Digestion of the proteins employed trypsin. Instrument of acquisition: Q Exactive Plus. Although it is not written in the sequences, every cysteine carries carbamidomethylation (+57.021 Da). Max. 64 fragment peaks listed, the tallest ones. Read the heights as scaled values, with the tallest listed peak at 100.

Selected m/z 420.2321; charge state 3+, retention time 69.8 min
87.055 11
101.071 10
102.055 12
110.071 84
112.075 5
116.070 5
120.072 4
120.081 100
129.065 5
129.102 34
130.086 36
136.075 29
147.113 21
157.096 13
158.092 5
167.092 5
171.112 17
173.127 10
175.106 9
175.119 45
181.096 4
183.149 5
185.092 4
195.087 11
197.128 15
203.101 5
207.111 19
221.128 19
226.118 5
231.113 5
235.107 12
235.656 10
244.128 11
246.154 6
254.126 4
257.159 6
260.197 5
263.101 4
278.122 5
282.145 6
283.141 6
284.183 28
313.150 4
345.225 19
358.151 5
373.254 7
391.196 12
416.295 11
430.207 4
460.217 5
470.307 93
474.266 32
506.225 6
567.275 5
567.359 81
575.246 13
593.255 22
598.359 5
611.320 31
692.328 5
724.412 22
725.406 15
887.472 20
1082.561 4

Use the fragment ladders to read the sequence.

The precursor appears at m/z 420.2321 with charge 3+; its neutral mass is 1257.674 Da.

y ions read from the C-terminal end; the starting point is water plus a proton (19.018):
y1 175.119: +156.101 = R
y3 373.254: +198.135 = maybe V + V
y4 470.307: +97.053 = P
y5 567.359: +97.052 = P
The last y ion falls 691.32 short of MH+, which corresponds to residues left unassigned

Here is the b series, read from the N-terminus and starting from a proton (1.007):
b2 244.128: +243.121 = a gap, perhaps D + K, or G + W, or R + S
b3 391.196: +147.068 = F
b4 506.225: +115.029 = D
b5 593.255: +87.030 = S
b6 692.328: +99.073 = V

Putting the steps together: [243.121]FDSVPP[198.135]R. This is not a full sequence.

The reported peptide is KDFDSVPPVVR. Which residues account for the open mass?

243.121: KD, 243.122 by calculation
198.135: VV, 198.137 by calculation
The whole peptide comes to 1257.672 Da, against 1257.674 measured.

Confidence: firm
Fragment annotation: 120.081 (imm. F), 470.307 (y4), 567.359 (y5), 175.119 (y1), 284.183 (y5(2+)), 593.255 (b5), 197.128 (int VP), 575.246 (b5-H2O), 235.107 (int DF-CO), 391.196 (b3), 244.128 (b2), 235.656 (y4(2+)), 373.254 (y3), 257.159 (y2-NH3), 506.225 (b4), 158.092 (y1-NH3), 226.118 (b2-H2O), 692.328 (b6), 263.101 (int DF)